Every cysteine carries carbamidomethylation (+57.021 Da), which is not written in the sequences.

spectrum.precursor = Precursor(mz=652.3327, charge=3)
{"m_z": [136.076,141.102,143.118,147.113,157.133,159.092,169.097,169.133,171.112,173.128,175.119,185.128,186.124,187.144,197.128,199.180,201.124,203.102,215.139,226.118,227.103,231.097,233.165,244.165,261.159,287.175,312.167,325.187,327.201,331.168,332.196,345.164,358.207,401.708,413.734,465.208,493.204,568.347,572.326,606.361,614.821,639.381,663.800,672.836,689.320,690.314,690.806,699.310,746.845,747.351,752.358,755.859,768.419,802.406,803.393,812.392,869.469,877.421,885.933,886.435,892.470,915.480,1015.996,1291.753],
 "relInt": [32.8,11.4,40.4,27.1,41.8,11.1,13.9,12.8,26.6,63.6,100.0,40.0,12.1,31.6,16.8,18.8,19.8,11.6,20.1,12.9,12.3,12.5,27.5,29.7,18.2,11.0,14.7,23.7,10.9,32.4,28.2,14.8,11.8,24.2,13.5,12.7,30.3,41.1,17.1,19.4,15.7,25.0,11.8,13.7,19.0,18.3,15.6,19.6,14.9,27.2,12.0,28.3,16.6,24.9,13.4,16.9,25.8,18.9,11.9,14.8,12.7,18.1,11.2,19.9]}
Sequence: ALFLLAGMDREDYERR
Match confidence: fairly high
Precursor error: +1.6 ppm
Matched intensity: 34%
Cleavages seen: 7 of 15
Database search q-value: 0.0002
Measured neutral mass: 1953.976 Da
Residues the ladder does not order: A1-L2, G7-D12, Y13-R15
Peak identities: y1 at 175.119; a2 at 157.133; b2 at 185.128; Imm-Y at 136.076; y12^2 at 755.859; b3 at 332.196; y12-NH3^2 at 747.351; y11^2 at 699.310; y14-NH3^2 at 877.421; y11-H2O^2 at 690.314; y13^2 at 812.392; y11-NH3^2 at 690.806; y12-H2O^2 at 746.845; y14^2 isotope at 886.435; y4^2 at 312.167; y13-H2O^2 at 803.393; y14^2 at 885.933; y10^2 at 663.800

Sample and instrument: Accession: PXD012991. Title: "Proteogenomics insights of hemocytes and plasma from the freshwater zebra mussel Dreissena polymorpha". Sample species: Dreissena polymorpha. For digestion, trypsin was used. These spectra were measured on Q Exactive.